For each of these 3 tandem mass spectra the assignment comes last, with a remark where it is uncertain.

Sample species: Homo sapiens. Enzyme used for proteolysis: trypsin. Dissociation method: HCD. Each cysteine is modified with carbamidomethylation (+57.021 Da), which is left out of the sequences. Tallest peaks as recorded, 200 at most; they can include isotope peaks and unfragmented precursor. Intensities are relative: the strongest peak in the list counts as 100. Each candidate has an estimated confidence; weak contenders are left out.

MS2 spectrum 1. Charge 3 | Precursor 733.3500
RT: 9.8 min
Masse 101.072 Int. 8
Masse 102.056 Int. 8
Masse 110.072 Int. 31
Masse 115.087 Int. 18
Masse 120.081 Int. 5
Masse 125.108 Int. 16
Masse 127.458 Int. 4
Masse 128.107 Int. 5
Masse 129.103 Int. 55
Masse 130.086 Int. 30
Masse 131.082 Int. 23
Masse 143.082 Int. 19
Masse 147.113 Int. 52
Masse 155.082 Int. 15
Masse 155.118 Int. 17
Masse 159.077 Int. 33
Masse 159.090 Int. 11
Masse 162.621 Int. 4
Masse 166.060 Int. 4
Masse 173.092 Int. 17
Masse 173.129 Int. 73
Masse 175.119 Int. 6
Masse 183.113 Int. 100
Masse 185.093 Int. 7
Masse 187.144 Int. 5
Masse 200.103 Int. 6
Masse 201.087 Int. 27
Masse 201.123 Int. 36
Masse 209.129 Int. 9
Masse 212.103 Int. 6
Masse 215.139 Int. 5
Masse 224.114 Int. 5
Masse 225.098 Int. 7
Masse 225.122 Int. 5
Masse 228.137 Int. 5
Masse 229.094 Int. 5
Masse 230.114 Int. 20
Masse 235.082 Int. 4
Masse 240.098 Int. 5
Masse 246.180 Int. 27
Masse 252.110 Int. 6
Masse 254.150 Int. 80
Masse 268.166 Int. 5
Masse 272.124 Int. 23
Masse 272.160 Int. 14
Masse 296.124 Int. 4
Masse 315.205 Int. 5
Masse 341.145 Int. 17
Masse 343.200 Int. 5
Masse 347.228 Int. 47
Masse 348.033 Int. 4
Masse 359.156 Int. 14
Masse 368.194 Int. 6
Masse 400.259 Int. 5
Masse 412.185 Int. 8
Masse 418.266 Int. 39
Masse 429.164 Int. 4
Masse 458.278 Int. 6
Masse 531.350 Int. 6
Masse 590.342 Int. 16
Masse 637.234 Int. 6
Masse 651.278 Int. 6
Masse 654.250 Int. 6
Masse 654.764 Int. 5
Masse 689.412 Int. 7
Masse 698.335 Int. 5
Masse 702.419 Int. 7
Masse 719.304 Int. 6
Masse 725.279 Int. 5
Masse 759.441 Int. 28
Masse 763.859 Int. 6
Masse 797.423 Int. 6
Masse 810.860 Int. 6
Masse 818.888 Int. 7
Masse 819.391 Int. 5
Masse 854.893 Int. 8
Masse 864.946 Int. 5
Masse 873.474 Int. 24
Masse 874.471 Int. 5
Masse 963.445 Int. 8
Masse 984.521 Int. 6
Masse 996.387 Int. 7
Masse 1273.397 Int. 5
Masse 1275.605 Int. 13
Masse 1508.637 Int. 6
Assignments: 183.113 b(2)-H2O; 254.150 b(3)-H2O; 173.129 a(2); 129.103 y(1)-H2O; 147.113 y(1); 347.228 y(3); 418.266 y(4); 201.123 b(2); 159.077 SA internal; 110.072 immonium H; 130.086 y(1)-NH3; 759.441 y(8); 201.087 AE internal; 246.180 y(2); 873.474 y(9); 272.124 AAE internal; 131.082 SA-CO internal; 230.114 SAA internal; 143.082 AA internal; 115.087 AA-CO internal; 173.092 AT internal; 155.082 AT-H2O internal; 359.156 SAAE internal; 272.160 b(3); 1275.605 y(12); 963.445 y(18)^2; 102.056 immonium E; 854.893 y(16)-NH3^2; 101.072 immonium Q; 702.419 y(7); 818.888 y(15)-H2O^2; 763.859 y(14)^2; 252.110 NH internal; 212.103 SAA-H2O internal; 531.350 y(5); 984.521 y(10)-NH3; 200.103 AQ internal; 229.094 NGG internal; 224.114 NH-CO internal; 874.471 y(9) iso1; 343.200 b(4); 400.259 y(4)-H2O; 819.391 y(15)-H2O^2 iso1
Putative peptide: LSAAEAQNHCNQNGGNLATVK selected as M+1 - fair, 80%; or LSAAEAQ(deam)NHCNQNGGNLATVK - speculative, 5%
From protein: Complement component C1q receptor (CD93, Q9NPY3)

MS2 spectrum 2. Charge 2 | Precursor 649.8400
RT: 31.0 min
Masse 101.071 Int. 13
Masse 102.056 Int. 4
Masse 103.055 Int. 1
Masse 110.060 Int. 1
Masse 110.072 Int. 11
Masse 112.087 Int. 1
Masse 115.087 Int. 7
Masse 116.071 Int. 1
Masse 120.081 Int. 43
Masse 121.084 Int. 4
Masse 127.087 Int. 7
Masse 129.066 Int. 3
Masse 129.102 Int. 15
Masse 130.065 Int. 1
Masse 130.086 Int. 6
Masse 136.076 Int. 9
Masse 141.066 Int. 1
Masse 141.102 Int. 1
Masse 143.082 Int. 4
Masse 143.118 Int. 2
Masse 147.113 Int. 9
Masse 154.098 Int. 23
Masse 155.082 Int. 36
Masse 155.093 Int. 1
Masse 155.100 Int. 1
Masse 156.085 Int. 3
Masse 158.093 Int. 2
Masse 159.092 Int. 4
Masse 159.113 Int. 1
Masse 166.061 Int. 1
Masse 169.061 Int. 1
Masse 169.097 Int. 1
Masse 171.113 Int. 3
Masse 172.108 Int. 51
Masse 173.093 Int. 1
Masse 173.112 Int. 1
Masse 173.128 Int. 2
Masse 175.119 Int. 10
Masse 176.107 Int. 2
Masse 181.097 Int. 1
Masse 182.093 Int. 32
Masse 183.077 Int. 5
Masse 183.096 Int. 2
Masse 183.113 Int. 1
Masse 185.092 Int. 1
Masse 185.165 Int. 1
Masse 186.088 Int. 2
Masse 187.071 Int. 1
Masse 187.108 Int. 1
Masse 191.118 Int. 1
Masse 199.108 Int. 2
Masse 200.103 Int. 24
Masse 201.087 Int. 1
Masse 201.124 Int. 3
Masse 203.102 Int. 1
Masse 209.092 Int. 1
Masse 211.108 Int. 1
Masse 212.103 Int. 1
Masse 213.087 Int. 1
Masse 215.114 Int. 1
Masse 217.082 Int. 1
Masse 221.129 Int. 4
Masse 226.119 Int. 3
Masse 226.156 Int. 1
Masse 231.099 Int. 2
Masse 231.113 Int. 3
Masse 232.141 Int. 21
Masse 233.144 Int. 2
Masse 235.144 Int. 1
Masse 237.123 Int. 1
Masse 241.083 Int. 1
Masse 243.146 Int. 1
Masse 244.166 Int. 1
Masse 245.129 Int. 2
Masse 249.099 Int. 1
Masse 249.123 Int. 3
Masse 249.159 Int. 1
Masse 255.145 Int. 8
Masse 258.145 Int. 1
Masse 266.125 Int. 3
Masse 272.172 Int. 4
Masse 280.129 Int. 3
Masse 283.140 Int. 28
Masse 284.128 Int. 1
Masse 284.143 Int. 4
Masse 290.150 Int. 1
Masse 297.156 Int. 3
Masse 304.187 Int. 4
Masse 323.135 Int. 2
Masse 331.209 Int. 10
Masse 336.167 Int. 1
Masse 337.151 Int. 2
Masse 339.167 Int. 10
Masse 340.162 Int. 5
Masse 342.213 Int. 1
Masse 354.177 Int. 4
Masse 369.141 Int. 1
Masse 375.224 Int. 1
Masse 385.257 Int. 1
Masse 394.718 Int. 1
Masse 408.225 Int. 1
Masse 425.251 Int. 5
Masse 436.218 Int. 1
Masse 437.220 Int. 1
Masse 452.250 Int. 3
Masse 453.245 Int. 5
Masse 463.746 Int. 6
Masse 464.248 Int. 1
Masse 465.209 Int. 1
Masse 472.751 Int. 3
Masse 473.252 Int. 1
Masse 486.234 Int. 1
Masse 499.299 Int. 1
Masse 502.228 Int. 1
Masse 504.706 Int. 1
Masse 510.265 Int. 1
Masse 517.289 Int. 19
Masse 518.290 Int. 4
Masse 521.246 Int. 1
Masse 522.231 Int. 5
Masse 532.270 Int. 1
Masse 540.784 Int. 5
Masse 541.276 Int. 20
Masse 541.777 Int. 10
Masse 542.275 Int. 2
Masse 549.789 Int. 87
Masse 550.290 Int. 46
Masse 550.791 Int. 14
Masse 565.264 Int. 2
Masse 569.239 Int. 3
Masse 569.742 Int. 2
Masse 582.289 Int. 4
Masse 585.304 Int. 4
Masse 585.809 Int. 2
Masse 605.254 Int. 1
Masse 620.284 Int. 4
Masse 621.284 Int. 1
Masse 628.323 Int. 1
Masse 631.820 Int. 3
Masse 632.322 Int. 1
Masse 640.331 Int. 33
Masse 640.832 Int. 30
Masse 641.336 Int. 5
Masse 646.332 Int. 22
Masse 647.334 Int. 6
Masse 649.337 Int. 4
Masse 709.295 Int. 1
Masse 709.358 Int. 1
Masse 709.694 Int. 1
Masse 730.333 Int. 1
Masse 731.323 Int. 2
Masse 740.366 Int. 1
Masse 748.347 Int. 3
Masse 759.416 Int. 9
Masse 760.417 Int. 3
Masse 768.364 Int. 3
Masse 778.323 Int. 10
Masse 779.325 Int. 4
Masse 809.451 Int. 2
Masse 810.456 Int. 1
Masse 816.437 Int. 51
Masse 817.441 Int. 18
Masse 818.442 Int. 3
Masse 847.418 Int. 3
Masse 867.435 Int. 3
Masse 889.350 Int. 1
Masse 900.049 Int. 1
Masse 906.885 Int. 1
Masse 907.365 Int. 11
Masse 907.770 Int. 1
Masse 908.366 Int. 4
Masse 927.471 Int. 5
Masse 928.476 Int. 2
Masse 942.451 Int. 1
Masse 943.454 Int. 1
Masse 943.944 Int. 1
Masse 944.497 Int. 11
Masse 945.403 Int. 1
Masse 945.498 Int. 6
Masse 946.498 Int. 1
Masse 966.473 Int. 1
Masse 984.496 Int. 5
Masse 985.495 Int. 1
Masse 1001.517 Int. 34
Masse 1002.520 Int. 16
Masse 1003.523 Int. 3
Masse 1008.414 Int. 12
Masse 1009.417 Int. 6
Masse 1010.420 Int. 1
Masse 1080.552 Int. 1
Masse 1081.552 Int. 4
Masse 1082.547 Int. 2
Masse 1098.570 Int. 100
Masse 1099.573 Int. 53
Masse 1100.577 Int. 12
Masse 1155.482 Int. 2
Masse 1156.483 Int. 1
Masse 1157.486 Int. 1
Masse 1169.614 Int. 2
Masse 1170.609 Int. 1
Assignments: 172.108 a(2); 816.437 y(7); 182.093 b(2)-H2O; 200.103 b(2); 646.332 y(5); 232.141 y(2); 517.289 y(4); 817.441 y(7) iso1; 101.071 a(1); 175.119 y(1); 331.209 y(3); 759.416 y(6); 647.334 y(5) iso1; 183.077 b(2)-NH3; 159.092 immonium W; 102.056 immonium E; 354.177 b(4); 518.290 y(4) iso1; 760.417 y(6) iso1; 818.442 y(7) iso2; 226.119 APG internal; 280.129 b(3)-NH3; 297.156 b(3); 158.093 y(1)-NH3; 183.096 b(2)-H2O iso1; 233.144 y(2) iso1; 337.151 b(4)-NH3; 215.114 y(2)-NH3; 336.167 b(4)-H2O; 173.112 a(2) iso1; 112.087 immonium R-NH3; 243.146 GKG internal; 486.234 GLEW internal; 628.323 y(5)-H2O
Putative peptide: QAPGKGLEWVGR selected as M+1 - good, 90%
Bonds covered: 10 of 11
Order taken from the database: Q1-A2

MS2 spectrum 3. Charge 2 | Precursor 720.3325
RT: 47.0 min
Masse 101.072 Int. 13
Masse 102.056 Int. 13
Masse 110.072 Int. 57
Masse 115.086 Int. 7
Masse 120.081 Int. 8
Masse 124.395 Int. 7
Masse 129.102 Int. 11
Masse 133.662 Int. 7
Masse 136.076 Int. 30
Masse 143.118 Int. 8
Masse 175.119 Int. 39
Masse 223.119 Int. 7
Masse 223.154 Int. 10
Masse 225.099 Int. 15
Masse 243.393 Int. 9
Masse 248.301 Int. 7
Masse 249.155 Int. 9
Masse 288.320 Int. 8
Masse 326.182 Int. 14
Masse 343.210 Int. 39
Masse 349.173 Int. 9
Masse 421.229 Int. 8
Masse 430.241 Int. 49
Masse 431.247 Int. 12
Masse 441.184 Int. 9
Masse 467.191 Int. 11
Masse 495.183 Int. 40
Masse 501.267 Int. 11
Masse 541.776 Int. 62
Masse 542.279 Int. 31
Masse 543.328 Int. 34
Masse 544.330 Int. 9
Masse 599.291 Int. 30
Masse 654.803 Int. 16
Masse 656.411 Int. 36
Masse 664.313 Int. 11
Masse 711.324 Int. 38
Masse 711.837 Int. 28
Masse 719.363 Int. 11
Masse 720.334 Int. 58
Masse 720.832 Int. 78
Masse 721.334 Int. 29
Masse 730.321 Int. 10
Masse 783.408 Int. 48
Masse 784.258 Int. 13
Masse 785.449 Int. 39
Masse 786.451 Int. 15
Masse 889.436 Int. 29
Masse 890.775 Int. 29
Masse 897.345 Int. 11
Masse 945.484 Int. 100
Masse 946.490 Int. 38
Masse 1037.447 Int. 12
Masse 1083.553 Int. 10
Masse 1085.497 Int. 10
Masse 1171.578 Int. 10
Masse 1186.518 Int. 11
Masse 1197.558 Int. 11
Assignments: 945.484 y(8); 541.776 y(9)^2; 110.072 immonium H; 430.241 y(4); 343.210 y(3); 175.119 y(1); 785.449 y(7); 946.490 y(8) iso1; 656.411 y(6); 543.328 y(5); 542.279 y(9)^2 iso1; 654.803 y(11)-NH3^2; 786.451 y(7) iso1; 326.182 y(3)-NH3; 102.056 immonium E; 431.247 y(4) iso1; 897.345 b(7); 544.330 y(5) iso1
Putative peptide: (carb)-AENHCELLSPAR - good, 90%
Bonds covered: 8 of 11
From protein: BTB/POZ domain-containing protein KCTD5 (KCTD5, Q9NXV2)
Order taken from the database: A1-N3, P10-A11